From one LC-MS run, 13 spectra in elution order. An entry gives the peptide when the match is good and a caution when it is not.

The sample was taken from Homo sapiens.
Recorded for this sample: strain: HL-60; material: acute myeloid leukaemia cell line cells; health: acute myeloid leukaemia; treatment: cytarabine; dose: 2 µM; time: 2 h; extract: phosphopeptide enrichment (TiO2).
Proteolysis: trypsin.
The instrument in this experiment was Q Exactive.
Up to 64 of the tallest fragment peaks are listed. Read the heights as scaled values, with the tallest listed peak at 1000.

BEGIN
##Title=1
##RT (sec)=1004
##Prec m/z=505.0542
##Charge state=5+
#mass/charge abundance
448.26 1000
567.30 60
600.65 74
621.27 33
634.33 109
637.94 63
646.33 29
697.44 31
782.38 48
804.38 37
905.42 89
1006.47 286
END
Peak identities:
y7++	448.26
y16+++	634.33
y15+++	600.65
b5	621.27
y11++	646.33
Top hit: SRS[+79.9663]PITTNHRPSPDPEQRPLR
Match confidence: 35%
Runners-up: SRSPITTNHRPS[+79.9663]PDPEQRPLR 10%; S[+79.9663]RSPITTNHRPSPDPEQRPLR 10%
Observed mass: 2520.235 Da

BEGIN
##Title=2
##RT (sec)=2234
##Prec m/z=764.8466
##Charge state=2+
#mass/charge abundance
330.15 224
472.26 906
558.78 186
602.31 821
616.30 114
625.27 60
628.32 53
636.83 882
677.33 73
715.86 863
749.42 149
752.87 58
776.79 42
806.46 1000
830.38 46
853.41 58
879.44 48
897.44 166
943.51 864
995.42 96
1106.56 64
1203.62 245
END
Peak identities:
y7	806.46
y8++	472.26
y11-H3PO4++	636.83
y8	943.51
parent-H3PO4++	715.86
y10++	602.31
y10	1203.62
y6	749.42
y9	1106.56
b6-H3PO4	625.27
Top hit: SAS[+79.9663]PYHGFTIVNR
Match confidence: 85%
PTMs: phosphorylation on S3; Chemical formula: C65H98N19O22P; Protein's organism: Homo sapiens; Observed mass: 1527.679 Da; Residues whose order the peaks leave open: S1-S3, F8-R13

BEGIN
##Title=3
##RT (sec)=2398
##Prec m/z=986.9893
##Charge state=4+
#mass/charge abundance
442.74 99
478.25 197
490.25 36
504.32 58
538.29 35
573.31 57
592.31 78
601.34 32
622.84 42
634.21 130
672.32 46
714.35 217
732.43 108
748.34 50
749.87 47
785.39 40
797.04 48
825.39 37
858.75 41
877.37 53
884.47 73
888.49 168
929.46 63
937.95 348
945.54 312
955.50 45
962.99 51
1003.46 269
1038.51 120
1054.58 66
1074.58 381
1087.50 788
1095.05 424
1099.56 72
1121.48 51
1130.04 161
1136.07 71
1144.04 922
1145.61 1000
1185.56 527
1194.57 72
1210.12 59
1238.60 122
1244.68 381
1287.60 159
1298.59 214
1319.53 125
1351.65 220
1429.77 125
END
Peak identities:
y12	1145.61
b23++	1144.04
b22++	1087.50
b24-H2O++	1185.56
b23-H3PO4++	1095.05
y11	1074.58
y13	1244.68
y10	945.54
b20++	1003.46
b14-H3PO4	1298.59
y15	1429.77
b22-H3PO4++	1038.51
y7	732.43
b24++	1194.57
y5	504.32
y12++	573.31
y13++	622.84
y6-H2O	601.34
Top hit: SLDGAAAVDSADRS[+79.9663]PRPTSAPAITQGQVAEGGVLDASAKK
Match confidence: 30%
Runners-up: SLDGAAAVDSADRSPRPTS[+79.9663]APAITQGQVAEGGVLDASAKK 20%; S[+79.9663]LDGAAAVDSADRSPRPTSAPAITQGQVAEGGVLDASAKK 15%; SLDGAAAVDSADRSPRPT[+79.9663]SAPAITQGQVAEGGVLDASAKK 15%
Observed mass: 3943.928 Da

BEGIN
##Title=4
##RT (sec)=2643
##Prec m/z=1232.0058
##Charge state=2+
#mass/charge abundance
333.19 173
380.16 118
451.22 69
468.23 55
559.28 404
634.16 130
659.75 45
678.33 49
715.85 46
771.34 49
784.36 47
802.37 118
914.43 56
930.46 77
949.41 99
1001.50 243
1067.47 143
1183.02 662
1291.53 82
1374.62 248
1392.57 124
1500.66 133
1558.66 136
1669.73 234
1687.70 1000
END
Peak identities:
y14-H3PO4	1687.70
parent-H3PO4++	1183.02
y4	559.28
y11	1374.62
y8	1001.50
y2	333.19
y13-H3PO4	1558.66
b3	380.16
y6	802.37
y7	930.46
b6	678.33
y6-H2O	784.36
Top hit: TMFAQVES[+79.9663]DDEEAKNEPEWK
Match confidence: 90%
PTMs: phosphorylation on S8; Chemical formula: C102H152N25O42PS; Protein's organism: Homo sapiens; Observed mass: 2461.997 Da; Residues whose order the peaks leave open: T1-F3, A4-V6, E7-D9, D10-E12, N15-E16, P17-E18, W19-K20

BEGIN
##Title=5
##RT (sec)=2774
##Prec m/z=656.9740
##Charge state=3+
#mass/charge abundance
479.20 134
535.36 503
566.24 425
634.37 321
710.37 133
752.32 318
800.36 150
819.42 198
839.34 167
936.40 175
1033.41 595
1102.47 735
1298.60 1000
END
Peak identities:
y12-H3PO4	1298.60
y10-H3PO4	1102.47
PIKPV internal	535.36
y5	566.24
y6	752.32
y8	936.40
y7	839.34
y4	479.20
Top hit: SFPIKPVPS[+79.9663]PSWSGSC[+57.0215]R
Match confidence: 90%
PTMs: phosphorylation on S9 and carbamidomethylation on C16; Chemical formula: C85H130N23O27PS; Protein's organism: Homo sapiens; Observed mass: 1967.900 Da; Residues whose order the peaks leave open: S1-S9, G14-R17

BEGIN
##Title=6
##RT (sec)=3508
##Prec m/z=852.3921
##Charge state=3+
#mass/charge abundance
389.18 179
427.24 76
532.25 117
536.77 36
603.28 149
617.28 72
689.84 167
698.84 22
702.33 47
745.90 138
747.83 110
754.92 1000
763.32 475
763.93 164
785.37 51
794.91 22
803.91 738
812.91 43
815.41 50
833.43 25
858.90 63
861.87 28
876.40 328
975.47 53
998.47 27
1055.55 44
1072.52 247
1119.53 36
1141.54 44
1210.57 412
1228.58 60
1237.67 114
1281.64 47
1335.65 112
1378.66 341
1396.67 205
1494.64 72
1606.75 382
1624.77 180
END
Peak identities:
y7	763.32
y8	876.40
y10	1072.52
y14-H3PO4	1396.67
y16-H3PO4	1624.77
y6	603.28
y5	532.25
y14++	747.83
b4-H2O	427.24
PYQPM internal	617.28
y14	1494.64
y12-H3PO4	1228.58
y9	975.47
b7-H2O	815.41
b10-NH3	1141.54
y10++	536.77
y16++	861.87
b7	833.43
y14-H3PO4++	698.84
Top hit: VMTIPYQPMPASS[+79.9663]PVIC[+57.0215]AGGQDR
Match confidence: 75%
Runners-up: VMTIPYQPMPAS[+79.9663]SPVIC[+57.0215]AGGQDR 10%
Protein's organism: Homo sapiens; Observed mass: 2554.154 Da

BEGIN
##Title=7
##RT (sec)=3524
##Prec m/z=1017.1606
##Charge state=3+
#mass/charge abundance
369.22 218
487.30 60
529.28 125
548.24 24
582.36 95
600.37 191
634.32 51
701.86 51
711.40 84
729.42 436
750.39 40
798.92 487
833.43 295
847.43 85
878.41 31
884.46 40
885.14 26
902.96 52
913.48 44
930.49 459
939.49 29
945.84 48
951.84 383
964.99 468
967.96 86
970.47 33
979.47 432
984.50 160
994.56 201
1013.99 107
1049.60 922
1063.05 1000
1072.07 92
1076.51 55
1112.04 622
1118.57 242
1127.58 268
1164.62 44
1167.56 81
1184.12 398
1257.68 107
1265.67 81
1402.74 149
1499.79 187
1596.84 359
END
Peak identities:
y9	1049.60
y20-H3PO4++	1112.04
y14++	798.92
y17-H3PO4++	930.49
b7	729.42
y17++	979.47
y14	1596.84
y15-H3PO4++	833.43
b10-H3PO4	994.56
b6	600.37
y13	1499.79
parent-H3PO4+++	984.50
y12	1402.74
y18-H3PO4++	1013.99
b6-H2O	582.36
b7-H2O	711.40
y11	1265.67
y12++	701.86
y10	1164.62
y13++	750.39
y17-H2O++	970.47
PPHTD internal	548.24
Top hit: SLTGKLEPVS[+79.9663]PPS[+79.9663]PPHTDPELELVPPR
Match confidence: 90%
PTMs: phosphorylation on S10 and phosphorylation on S13; Chemical formula: C130H211N33O47P2; Protein's organism: Homo sapiens; Observed mass: 3048.460 Da; Residues whose order the peaks leave open: S1-L6, P8-S10, P11-S13, P19-R27

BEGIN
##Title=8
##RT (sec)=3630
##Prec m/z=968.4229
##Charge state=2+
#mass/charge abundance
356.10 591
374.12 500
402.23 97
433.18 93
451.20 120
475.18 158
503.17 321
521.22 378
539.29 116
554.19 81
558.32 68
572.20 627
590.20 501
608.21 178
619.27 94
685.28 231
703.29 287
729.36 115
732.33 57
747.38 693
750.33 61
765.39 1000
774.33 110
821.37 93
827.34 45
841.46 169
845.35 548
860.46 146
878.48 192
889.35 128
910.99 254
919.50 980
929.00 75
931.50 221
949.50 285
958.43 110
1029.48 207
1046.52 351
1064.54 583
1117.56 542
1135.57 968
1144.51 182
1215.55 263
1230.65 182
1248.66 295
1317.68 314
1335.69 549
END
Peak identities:
y7-H3PO4	747.38
b3-H2O	356.10
y7	845.35
y11-H3PO4	1117.56
b5-H2O	590.20
b3	374.12
y10-H3PO4	1046.52
b4-H2O	503.17
y13-H3PO4	1317.68
b6-H2O	703.29
y11	1215.55
y9-H3PO4	931.50
y9	1029.48
y12-H3PO4	1230.65
y10	1144.51
b5	608.21
y8-H3PO4	860.46
b8-H2O	889.35
b7-H2O	774.33
y8	958.43
y5	619.27
y7-H2O	827.34
Top hit: [+42.0106]-SDEFSLADALPEHS[+79.9663]PAK
Match confidence: 75%
Runners-up: [+42.0106]-S[+79.9663]DEFSLADALPEHSPAK 20%
Protein's organism: Homo sapiens; Observed mass: 1934.831 Da

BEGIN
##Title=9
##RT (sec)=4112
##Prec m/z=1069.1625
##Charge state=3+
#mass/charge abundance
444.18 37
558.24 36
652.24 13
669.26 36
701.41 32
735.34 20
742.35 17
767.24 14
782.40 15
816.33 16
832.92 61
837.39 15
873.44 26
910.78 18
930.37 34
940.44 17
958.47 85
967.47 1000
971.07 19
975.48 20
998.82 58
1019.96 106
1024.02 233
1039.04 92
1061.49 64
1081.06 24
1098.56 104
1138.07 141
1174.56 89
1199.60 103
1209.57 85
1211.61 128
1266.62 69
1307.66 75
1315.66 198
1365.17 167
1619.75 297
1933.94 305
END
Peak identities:
y20++	967.47
y20	1933.94
y21++	1024.02
y23++	1138.07
y24++	1211.61
y11	1098.56
y12	1199.60
b11-H3PO4	1174.56
y20-H2O++	958.47
y25-H2O++	1266.62
y17++	832.92
b5-H3PO4	444.18
b6-H3PO4	558.24
y28+++	975.48
y16++	782.40
b7-NH3	767.24
Top hit: GGS[+79.9663]PYNQFDIIPGDTLGGHTGPAGDSWLPAK
Match confidence: 90%
PTMs: phosphorylation on S3; Chemical formula: C140H206N37O48P; Protein's organism: Homo sapiens; Observed mass: 3204.466 Da; Residues whose order the peaks leave open: G1-S3, P4-Q7, D9-I10, P12-D14, L16-H19, G21-K31

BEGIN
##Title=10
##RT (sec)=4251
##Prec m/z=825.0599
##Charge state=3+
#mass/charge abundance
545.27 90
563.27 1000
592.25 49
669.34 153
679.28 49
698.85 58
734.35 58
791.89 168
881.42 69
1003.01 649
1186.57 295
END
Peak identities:
y17++	1003.01
y10	1186.57
y13++	791.89
y7	881.42
y12++	698.85
y6	734.35
Top hit: TS[+79.9663]SLPPLDWPLPAHFGQC[+57.0215]ELK
Match confidence: 35%
Runners-up: T[+79.9663]SSLPPLDWPLPAHFGQC[+57.0215]ELK 30%; TSS[+79.9663]LPPLDWPLPAHFGQC[+57.0215]ELK 25%
Protein's organism: Homo sapiens; Observed mass: 2472.158 Da

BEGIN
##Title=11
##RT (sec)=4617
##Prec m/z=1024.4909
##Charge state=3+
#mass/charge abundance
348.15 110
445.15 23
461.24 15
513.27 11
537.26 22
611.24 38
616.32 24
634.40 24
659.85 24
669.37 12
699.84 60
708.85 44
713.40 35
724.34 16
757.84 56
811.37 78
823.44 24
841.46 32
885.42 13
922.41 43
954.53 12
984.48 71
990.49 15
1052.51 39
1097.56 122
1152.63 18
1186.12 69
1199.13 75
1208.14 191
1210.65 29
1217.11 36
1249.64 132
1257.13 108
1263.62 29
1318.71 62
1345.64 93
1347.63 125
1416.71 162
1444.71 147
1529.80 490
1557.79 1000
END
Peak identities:
b13	1557.79
a13	1529.80
a12	1416.71
b12	1444.71
b3	348.15
y22-H3PO4++	1257.13
b11	1345.64
y7	811.37
y13++	757.84
y13-H3PO4++	708.85
y8-NH3	922.41
y9	1052.51
y7-H3PO4	713.40
y8-H3PO4	841.46
y11-H3PO4	1152.63
y6	724.34
b4	461.24
y9-H3PO4	954.53
y5-H3PO4	513.27
Top hit: FAELPEFRPEEVLPS[+79.9663]PTLQSLATS[+79.9663]PR
Match confidence: 80%
Runners-up: FAELPEFRPEEVLPS[+79.9663]PTLQSLAT[+79.9663]SPR 10%
Protein's organism: Homo sapiens; Observed mass: 3070.451 Da

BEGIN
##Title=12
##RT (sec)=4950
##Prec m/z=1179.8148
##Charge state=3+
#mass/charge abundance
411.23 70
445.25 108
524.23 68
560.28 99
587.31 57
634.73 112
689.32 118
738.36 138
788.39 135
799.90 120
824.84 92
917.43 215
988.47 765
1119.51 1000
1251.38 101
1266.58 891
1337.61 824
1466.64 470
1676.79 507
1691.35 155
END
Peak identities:
y10	1119.51
y11	1266.58
y12	1337.61
y9	988.47
y15	1676.79
y13	1466.64
y8	917.43
b6-H3PO4	738.36
y7	788.39
y6	689.32
y4	445.25
y5	560.28
PLEA internal	411.23
b4-NH3	524.23
Top hit: QQFHS[+79.9663]KPVDS[+79.9663]DSDDDPLEAFMAEVEDQAAR
Match confidence: 30%
Runners-up: QQFHS[+79.9663]KPVDSDS[+79.9663]DDDPLEAFMAEVEDQAAR 30%; QQFHSKPVDS[+79.9663]DS[+79.9663]DDDPLEAFMAEVEDQAAR 25%
Protein's organism: Homo sapiens; Observed mass: 3536.423 Da

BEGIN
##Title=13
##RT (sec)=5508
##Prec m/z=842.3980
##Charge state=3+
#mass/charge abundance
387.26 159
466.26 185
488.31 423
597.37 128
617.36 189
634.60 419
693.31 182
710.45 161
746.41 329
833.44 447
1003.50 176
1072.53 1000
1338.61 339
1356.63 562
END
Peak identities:
y7	833.44
y4	488.31
y6	746.41
y5	617.36
y12-H2O++	693.31
y9-H3PO4	1003.50
b7-H3PO4	710.45
b6-H3PO4	597.37
Top hit: S[+79.9663]ILTSLLLNSSQSS[+79.9663]TSEETVLR
Match confidence: 10%
Runners-up: S[+79.9663]ILTSLLLNSSQSST[+79.9663]SEETVLR 10%; SILTS[+79.9663]LLLNSSQSS[+79.9663]TSEETVLR 5%; SILTS[+79.9663]LLLNSSQSST[+79.9663]SEETVLR 5%
Observed mass: 2524.172 Da